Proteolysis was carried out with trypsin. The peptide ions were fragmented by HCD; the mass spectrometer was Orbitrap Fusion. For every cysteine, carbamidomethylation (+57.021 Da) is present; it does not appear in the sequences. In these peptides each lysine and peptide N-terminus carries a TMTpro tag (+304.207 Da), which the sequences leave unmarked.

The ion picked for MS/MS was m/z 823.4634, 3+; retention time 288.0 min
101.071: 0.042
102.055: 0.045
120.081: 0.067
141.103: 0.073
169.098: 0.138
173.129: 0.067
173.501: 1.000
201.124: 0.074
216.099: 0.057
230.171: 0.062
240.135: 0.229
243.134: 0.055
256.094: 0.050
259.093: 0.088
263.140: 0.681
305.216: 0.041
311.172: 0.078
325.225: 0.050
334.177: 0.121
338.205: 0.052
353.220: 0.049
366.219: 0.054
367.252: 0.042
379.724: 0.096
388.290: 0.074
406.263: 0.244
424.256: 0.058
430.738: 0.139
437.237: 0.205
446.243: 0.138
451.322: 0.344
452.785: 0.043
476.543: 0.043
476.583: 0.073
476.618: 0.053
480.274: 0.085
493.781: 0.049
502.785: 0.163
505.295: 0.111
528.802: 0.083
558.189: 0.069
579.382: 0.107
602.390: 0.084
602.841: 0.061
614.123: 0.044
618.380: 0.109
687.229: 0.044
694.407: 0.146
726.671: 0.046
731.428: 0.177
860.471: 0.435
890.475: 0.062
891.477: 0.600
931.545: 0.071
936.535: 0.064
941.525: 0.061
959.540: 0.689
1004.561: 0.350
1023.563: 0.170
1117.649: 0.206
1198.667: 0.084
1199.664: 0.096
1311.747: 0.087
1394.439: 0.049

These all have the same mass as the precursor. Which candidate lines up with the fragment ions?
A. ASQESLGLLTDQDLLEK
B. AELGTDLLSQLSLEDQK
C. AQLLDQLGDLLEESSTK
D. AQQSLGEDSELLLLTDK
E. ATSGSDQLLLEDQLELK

The answer is B, AELGTDLLSQLSLEDQK. b and y ions matched in the spectrum: 1 for A, 10 for B, 1 for C, 1 for D and 1 for E.

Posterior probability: 0.99
Ion assignments: 101.071 is imm Q, 102.055 is imm E, 305.216 is tag ion, 451.322 is y1, 505.295 is b2, 579.382 is y2, 618.380 is b3, 694.407 is y3, 891.477 is b6, 936.535 is y5, 1004.561 is b7, 1023.563 is y6, 1117.649 is b8